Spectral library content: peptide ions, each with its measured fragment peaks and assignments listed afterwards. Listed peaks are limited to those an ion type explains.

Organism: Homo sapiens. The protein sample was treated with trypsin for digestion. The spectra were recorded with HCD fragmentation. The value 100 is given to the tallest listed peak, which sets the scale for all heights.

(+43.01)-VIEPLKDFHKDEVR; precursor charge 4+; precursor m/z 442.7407
120.081 (rel. int. 11.6) <immonium F>
143.082 (rel. int. 26.2) <b1>
158.093 (rel. int. 6.7) <y1-NH3>
175.119 (rel. int. 56.2) <y1>
183.149 (rel. int. 40.3) <int(PL-CO)>
211.144 (rel. int. 34.2) <int(PL)>
215.139 (rel. int. 66.9) <int(IE-CO)>
228.171 (rel. int. 5.4) <a2>
238.155 (rel. int. 8.0) <b2-H2O>
242.187 (rel. int. 10.3) <int(LK)>
243.134 (rel. int. 32.9) <int(IE)>
244.129 (rel. int. 8.1) <int(KD)>
256.166 (rel. int. 12.5) <b2>
266.162 (rel. int. 8.5) <int(HK)>
274.187 (rel. int. 48.3) <y2>
285.135 (rel. int. 11.1) <int(FH)>
315.168 (rel. int. 6.9) <y5-NH3²⁺>
339.239 (rel. int. 6.4) <int(PLK)>
357.212 (rel. int. 5.6) <a3>
392.209 (rel. int. 31.2) <y6²⁺>
403.230 (rel. int. 33.3) <y3>
454.268 (rel. int. 12.0) <int(PLKD)>
461.916 (rel. int. 56.0) <y11³⁺>
465.743 (rel. int. 28.8) <y7²⁺>
498.927 (rel. int. 26.2) <b12³⁺>
499.263 (rel. int. 31.0) <b12³⁺ 13C>
518.257 (rel. int. 53.4) <y4>
523.257 (rel. int. 23.0) <y8²⁺>
528.257 (rel. int. 14.9) <int(KDFH)>
578.792 (rel. int. 6.3) <y9-NH3²⁺>
587.303 (rel. int. 61.2) <y9²⁺>
643.846 (rel. int. 62.3) <y10²⁺>
646.351 (rel. int. 64.3) <y5>
683.865 (rel. int. 6.4) <y11-NH3²⁺>
692.372 (rel. int. 100.0) <y11²⁺>
738.393 (rel. int. 8.8) <int(PLKDFH)>
783.411 (rel. int. 30.7) <y6>
930.478 (rel. int. 37.8) <y7>
1045.504 (rel. int. 41.6) <y8>
1173.602 (rel. int. 13.3) <y9>
Match confidence: very strong, 99%

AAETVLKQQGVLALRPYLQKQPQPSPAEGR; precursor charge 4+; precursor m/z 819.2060
101.071 (rel. int. 13.9) <immonium Q>
102.055 (rel. int. 4.2) <immonium E>
115.087 (rel. int. 14.1) <a2>
136.075 (rel. int. 2.7) <immonium Y>
143.081 (rel. int. 10.3) <b2>
175.119 (rel. int. 3.7) <y1>
198.122 (rel. int. 5.8) <int(QP-CO)>
226.118 (rel. int. 25.4) <int(QP)>
232.140 (rel. int. 12.8) <y2>
242.185 (rel. int. 3.0) <int(LK)>
257.159 (rel. int. 2.3) <int(KQ)>
272.124 (rel. int. 4.1) <b3>
330.166 (rel. int. 3.2) <int(ETV)>
355.159 (rel. int. 14.8) <b4-H2O>
357.182 (rel. int. 4.9) <y7²⁺>
373.171 (rel. int. 3.4) <b4>
444.245 (rel. int. 2.7) <a5>
454.229 (rel. int. 21.1) <b5-H2O>
469.737 (rel. int. 23.3) <y9²⁺>
472.238 (rel. int. 10.2) <b5>
524.758 (rel. int. 5.1) <y10-H2O²⁺>
529.270 (rel. int. 11.8) <y5>
616.301 (rel. int. 2.9) <y6>
713.357 (rel. int. 100.0) <y7>
779.450 (rel. int. 10.3) <b21³⁺>
811.807 (rel. int. 3.7) <b22³⁺>
814.950 (rel. int. 4.0) <precursor-NH3⁴⁺>
815.197 (rel. int. 13.0) <precursor-NH3⁴⁺ 13C>
815.455 (rel. int. 20.7) <precursor-NH3⁴⁺ 13C2>
854.473 (rel. int. 11.3) <y23³⁺>
897.153 (rel. int. 3.0) <y24³⁺>
934.858 (rel. int. 13.5) <y25³⁺>
938.468 (rel. int. 86.4) <y9>
976.560 (rel. int. 5.7) <b18²⁺>
1040.603 (rel. int. 16.4) <b19²⁺>
1066.535 (rel. int. 3.2) <y10>
1104.636 (rel. int. 15.9) <b20²⁺>
1159.655 (rel. int. 10.2) <b21-H2O²⁺>
1168.660 (rel. int. 11.1) <b21²⁺>
Match confidence: very strong, 99%